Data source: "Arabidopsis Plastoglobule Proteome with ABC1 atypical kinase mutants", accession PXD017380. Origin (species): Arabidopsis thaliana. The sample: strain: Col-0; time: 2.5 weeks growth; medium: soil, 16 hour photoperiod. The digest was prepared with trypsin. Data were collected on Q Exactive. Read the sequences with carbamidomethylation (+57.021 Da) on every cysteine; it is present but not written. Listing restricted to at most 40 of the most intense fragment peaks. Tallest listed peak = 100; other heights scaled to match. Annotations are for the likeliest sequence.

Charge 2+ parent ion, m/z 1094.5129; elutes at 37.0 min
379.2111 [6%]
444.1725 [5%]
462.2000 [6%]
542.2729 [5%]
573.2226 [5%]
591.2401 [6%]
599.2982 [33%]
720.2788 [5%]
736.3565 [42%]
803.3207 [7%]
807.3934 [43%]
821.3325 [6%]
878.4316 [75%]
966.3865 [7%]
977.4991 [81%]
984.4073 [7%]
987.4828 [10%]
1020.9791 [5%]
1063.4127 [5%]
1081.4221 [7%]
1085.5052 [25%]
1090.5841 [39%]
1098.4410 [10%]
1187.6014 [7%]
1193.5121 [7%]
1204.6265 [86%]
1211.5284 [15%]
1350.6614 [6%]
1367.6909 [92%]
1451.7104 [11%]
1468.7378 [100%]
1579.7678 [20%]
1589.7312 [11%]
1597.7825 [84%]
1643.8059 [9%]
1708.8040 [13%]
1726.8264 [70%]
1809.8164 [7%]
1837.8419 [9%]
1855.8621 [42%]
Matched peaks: y3 = 379.2111; y4 = 542.2729; y5 = 599.2982; y6 = 736.3565; y7 = 807.3934; y8 = 878.4316; y9 = 977.4991; y10 = 1090.5841; y11 = 1204.6265; y12 = 1367.6909; y13 = 1468.7378; y14 = 1597.7825; y15 = 1726.8264; y16 = 1855.8621; y18++ = 1020.9791; b4 = 462.2000; b5 = 591.2401; b7 = 821.3325; b8 = 984.4073; b9 = 1098.4410; b10 = 1211.5284; b14 = 1589.7312; b16 = 1809.8164; y11-NH3 = 1187.6014; y12-NH3 = 1350.6614; y13-NH3 = 1451.7104; y14-H2O = 1579.7678; y15-H2O = 1708.8040; b7-H2O = 803.3207; b8-H2O = 966.3865; b9-NH3 = 1081.4221; b10-H2O = 1193.5121; prec-H2O++ = 1085.5052; internal GQEE = 444.1725
Plausible peptides:
  FGQEEETYNIVAAHGYFGR, 0.99
PTMs: none
Chemical formula: C99H138N26O31
Calculated mass: 2187.0021 Da
Precursor error: +4.2 ppm
Explained intensity: 96%
Bonds covered: 15 of 18
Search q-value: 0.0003
Source protein: Photosystem II protein D1 (psbA, P83755)
Protein's organism: Arabidopsis thaliana
Precursor neutral mass: 2187.011 Da